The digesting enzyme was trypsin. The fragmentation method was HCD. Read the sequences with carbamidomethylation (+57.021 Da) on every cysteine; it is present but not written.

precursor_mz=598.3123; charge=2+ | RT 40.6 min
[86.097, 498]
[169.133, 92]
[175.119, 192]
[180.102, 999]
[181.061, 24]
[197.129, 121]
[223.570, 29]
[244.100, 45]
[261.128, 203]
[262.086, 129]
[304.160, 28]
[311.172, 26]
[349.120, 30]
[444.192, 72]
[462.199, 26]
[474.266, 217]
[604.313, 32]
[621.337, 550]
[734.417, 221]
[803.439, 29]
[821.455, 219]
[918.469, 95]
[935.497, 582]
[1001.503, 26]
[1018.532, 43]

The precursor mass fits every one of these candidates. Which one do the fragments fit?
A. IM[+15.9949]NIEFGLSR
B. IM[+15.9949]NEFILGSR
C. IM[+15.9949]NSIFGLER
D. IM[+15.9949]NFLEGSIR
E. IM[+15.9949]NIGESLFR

C fits best.

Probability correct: 0.99
Annotation: 175.119 y1; 304.160 y2; 474.266 y4; 621.337 y5; 311.172 y5++; 734.417 y6; 821.455 y7; 935.497 y8; 261.128 b2; 462.199 b4; 604.313 y5-NH3; 803.439 y7-H2O; 918.469 y8-NH3; 1018.532 y9-CH4SO; 197.129 b2-CH4SO; 444.192 b4-H2O; 262.086 int(M[+15.9949]N); 349.120 int(M[+15.9949]NS); 86.097 Imm-L/I